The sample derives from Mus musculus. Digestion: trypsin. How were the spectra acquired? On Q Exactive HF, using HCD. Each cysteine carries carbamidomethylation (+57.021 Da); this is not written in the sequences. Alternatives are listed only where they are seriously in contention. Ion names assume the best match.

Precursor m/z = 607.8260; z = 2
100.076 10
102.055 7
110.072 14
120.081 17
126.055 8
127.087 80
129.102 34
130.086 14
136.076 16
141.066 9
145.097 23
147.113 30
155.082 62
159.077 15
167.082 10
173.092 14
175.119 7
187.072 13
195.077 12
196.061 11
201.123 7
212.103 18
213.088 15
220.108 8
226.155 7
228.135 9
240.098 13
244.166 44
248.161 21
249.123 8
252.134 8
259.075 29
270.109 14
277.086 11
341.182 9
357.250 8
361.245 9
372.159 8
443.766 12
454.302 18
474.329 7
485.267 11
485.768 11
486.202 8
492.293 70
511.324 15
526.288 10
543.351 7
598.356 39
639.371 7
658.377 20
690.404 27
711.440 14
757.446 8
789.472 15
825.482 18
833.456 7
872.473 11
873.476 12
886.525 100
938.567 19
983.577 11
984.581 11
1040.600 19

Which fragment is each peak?
a1 (102.055), y1-18 (129.102), y1-17 (130.086), y1 (147.113), b2-64 (213.088), int(GPP) (252.134), b2-18 (259.075), b2 (277.086), y3 (357.250), b3-18 (372.159), y4 (454.302), b4-18 (486.202), y5 (511.324), y6 (598.356), y7 (711.440), y8 (825.482), y9 (938.567)

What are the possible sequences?
EM[Oxidation]LNISGPPLK
Estimated probability: 0.95

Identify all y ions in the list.
y1, y3, y4, y5, y6, y7, y8 and y9.

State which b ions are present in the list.
b2.